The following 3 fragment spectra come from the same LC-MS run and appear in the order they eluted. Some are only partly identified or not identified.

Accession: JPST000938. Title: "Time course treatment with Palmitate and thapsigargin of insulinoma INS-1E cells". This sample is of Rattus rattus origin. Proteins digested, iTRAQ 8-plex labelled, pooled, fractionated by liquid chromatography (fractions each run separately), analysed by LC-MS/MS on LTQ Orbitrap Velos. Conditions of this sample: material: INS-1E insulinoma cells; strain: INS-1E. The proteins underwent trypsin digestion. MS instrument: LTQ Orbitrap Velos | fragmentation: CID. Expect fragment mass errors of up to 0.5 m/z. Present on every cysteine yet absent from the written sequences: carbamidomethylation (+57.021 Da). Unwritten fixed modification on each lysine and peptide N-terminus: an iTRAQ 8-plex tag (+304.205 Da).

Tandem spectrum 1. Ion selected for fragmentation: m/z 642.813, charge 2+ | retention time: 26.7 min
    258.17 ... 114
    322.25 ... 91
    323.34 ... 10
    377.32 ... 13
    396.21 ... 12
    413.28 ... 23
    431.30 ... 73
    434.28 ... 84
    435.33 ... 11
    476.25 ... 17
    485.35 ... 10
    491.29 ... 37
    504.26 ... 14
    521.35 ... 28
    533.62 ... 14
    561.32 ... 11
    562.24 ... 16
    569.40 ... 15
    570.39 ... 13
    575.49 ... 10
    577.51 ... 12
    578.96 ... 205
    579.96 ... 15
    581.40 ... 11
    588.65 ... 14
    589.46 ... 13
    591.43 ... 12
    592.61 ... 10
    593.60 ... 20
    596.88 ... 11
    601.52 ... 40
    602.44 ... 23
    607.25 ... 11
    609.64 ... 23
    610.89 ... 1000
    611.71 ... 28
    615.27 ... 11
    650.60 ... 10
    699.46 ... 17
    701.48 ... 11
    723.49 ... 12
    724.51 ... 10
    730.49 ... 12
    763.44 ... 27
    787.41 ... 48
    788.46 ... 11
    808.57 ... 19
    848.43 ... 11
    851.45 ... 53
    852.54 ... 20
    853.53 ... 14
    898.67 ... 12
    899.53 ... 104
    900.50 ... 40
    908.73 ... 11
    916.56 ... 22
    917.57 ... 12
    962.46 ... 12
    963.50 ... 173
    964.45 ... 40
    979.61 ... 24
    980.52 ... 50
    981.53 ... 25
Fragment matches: 322.25 (y2), 434.28 (b1), 435.33 (b1 isotope), 491.29 (b2), 851.45 (y7), 852.54 (y7 isotope), 963.50 (b6), 964.45 (b6 isotope)
Possible sequences:
- EGPLM(ox)DM(ox)R, leaning
Neutral mass: 1283.611 Da

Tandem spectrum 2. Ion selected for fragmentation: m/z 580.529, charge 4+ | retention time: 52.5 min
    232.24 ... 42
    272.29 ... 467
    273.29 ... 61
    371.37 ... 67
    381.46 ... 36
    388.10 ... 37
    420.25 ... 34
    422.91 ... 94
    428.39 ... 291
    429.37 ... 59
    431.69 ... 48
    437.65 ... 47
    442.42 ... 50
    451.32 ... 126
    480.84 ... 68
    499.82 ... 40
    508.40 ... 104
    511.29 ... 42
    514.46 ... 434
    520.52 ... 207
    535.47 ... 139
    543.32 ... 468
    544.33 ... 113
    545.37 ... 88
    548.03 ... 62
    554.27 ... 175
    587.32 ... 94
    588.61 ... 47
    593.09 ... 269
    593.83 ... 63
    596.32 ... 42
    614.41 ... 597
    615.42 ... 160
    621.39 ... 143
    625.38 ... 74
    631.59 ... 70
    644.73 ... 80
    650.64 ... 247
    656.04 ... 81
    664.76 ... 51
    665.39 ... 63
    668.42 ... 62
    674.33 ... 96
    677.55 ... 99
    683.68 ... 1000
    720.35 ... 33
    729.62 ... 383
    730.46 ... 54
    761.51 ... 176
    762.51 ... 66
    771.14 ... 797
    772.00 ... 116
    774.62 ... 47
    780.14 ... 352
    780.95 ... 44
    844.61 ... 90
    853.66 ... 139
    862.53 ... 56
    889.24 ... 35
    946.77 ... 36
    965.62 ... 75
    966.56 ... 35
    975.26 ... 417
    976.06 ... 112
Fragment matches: 272.29 (y2), 371.37 (y3), 422.91 (b4++), 428.39 (y4), 429.37 (y4 isotope), 442.42 (b1), 499.82 (b6++), 535.47 (b7++), 543.32 (y5), 544.33 (y5 isotope), 593.09 (b8++), 614.41 (y6), 615.42 (y6 isotope), 621.39 (b9++), 656.04 (b10-H2O++), 729.62 (b11++), 761.51 (y7), 762.51 (y7 isotope), 771.14 (b12-H2O++), 780.14 (b12++), 844.61 (b4 or b13-H2O++), 853.66 (b13++), 862.53 (y8), 889.24 (b14++), 975.26 (b16++)
Possible sequences:
- HLCEPGADGSETFADGVPR, confident
Backbone bonds with an ion: 13 of 18
Neutral mass: 2318.087 Da

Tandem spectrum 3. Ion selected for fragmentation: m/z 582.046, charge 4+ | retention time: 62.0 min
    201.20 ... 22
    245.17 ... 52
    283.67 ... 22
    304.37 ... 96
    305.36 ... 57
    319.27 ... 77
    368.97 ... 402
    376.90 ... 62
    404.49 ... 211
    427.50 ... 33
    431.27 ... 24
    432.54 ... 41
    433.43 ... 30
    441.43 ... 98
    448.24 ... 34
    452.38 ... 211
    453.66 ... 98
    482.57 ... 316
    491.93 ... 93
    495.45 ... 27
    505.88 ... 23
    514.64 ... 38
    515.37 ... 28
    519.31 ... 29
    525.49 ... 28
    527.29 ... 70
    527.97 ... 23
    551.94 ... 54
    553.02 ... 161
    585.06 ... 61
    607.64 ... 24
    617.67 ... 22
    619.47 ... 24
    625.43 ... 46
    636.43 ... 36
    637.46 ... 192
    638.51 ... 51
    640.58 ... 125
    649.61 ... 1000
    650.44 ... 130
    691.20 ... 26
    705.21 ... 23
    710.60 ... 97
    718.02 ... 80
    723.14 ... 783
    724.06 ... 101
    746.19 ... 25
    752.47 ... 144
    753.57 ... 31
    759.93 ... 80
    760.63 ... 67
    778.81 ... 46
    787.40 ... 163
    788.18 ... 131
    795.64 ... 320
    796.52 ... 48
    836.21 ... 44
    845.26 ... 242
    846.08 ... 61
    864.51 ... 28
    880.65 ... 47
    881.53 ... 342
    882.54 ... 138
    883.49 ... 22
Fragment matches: 304.37 (y2++), 368.97 (y3++), 404.49 (y4++), 441.43 (b5++), 452.38 (b1), 482.57 (y9+++), 585.06 (y7++), 607.64 (y2), 637.46 (b3), 638.51 (b3 isotope), 640.58 (y8-H2O++), 649.61 (y8++), 710.60 (b9++), 723.14 (y9++), 752.47 (b4), 753.57 (b4 isotope), 787.40 (y10++), 795.64 (b11++), 845.26 (y11++), 864.51 (b5-NH3), 880.65 (y12++), 881.53 (b5), 882.54 (b5 isotope)
Possible sequences:
- FNADEFEDM(ox)VAEKR, confident
Backbone bonds with an ion: 11 of 13
Neutral mass: 2324.155 Da